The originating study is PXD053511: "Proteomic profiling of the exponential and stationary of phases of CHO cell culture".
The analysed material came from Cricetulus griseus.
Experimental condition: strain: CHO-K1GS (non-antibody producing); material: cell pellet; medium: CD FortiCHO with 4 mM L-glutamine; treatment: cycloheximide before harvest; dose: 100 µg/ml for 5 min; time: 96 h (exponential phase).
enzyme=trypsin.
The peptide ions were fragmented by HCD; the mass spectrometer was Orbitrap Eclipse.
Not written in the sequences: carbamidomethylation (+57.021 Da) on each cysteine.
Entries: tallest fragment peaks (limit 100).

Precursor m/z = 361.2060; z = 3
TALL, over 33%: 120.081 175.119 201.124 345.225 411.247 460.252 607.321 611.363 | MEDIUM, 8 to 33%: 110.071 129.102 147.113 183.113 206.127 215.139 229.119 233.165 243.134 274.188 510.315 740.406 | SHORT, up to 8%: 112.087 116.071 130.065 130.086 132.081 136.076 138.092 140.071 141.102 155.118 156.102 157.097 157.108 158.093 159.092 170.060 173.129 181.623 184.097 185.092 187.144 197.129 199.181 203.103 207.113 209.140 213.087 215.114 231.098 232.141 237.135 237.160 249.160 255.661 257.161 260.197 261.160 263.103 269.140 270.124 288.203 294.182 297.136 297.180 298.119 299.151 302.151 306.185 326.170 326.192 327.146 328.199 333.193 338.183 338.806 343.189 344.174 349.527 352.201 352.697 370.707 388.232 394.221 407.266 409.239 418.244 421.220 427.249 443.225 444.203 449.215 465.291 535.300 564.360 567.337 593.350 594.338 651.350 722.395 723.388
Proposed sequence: DLLETVHVR (firm, 99%)
Chemical formula: C47H80N14O15 | Precursor error: +3.1 ppm | Bond coverage: 7 of 8 | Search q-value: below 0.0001
Fragment ions:
110.071	immonium H
112.087	immonium R-NH3
157.108	y1-H2O
158.093	y1-NH3
175.119	y1
201.124	a2
203.103	int. ET-CO
206.127	y3 2+
209.140	int. VH-CO
213.087	int. ET-H2O
215.139	int. LE-CO
229.119	b2
231.098	int. ET
237.135	int. VH
243.134	int. LE
255.661	y4 2+
257.161	y2-NH3
274.188	y2
297.180	y5-H2O 2+
306.185	y5 2+
338.183	int. TVH
370.707	y6 2+
394.221	y3-NH3
411.247	y3
418.244	y7-H2O 2+
427.249	y7 2+
510.315	y4
593.350	y5-H2O
594.338	y5-NH3
611.363	y5
722.395	y6-H2O
740.406	y6